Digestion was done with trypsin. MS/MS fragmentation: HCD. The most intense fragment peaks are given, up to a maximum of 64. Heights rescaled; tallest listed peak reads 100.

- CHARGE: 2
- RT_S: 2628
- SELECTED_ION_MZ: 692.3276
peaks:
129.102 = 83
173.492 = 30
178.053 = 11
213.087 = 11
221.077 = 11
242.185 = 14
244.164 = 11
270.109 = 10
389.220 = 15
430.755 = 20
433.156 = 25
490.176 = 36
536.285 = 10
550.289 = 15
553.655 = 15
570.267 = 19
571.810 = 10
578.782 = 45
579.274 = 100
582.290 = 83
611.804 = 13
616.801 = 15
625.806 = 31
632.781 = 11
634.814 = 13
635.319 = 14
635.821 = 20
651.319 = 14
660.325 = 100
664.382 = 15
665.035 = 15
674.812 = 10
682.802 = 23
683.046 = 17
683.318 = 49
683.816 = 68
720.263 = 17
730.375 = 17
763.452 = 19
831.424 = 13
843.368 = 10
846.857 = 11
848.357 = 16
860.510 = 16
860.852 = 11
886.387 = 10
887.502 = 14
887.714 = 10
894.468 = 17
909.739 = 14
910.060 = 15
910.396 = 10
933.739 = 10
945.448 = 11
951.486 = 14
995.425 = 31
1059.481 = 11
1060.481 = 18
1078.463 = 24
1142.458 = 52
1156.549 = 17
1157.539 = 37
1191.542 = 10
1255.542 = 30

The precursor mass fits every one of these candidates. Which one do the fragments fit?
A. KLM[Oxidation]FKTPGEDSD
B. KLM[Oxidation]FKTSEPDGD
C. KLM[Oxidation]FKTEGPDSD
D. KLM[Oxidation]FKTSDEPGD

C = KLM[Oxidation]FKTEGPDSD.

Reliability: 99%
Identified fragments: [(660.325, "precursor-CH4SO++"), (582.290, "b10++"), (683.816, "precursor-NH3++"), (1142.458, "y10+"), (683.318, "precursor-H2O++"), (490.176, "y5+"), (625.806, "b11++"), (995.425, "y9+"), (1255.542, "y11+"), (433.156, "y4+"), (1078.463, "y10-CH4SO+"), (720.263, "y7+"), (894.468, "b7+"), (848.357, "y8+"), (616.801, "b11-H2O++"), (664.382, "b5+"), (389.220, "b3+"), (951.486, "b8+"), (242.185, "b2+"), (221.077, "y2+"), (536.285, "b4+"), (270.109, "internal-GPD"), (1191.542, "y11-CH4SO+")]